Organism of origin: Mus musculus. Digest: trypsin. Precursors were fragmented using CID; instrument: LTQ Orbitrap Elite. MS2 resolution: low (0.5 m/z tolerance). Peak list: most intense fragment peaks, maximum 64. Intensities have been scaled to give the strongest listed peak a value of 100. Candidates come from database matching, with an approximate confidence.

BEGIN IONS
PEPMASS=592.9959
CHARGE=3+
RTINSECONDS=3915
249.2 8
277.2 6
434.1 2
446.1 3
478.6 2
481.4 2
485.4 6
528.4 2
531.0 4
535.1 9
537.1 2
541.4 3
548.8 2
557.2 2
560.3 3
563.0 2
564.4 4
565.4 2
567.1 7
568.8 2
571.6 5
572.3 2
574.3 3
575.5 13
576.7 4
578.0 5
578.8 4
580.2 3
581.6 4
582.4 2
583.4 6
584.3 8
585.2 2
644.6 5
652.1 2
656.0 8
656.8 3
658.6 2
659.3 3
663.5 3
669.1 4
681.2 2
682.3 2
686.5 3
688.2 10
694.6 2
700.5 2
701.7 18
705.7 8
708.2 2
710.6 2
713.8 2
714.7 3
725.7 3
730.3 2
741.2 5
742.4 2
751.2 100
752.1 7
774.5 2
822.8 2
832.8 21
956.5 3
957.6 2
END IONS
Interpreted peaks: {"560.3": "y4", "688.2": "y5 +Q", "701.7": "y12^2", "832.8": "y14^2 +YV", "277.2": "b2 +IY", "249.2": "a2", "751.2": "y13^2 or b13^2"}
Leading candidate: IYVDDGLISLQVK[Carbamidomethyl]EK
Confidence: 25%
Runners-up: IYVDDGLISLQVKE[Carbamidomethyl]K, probability 10%
These differ only in where the modification sits.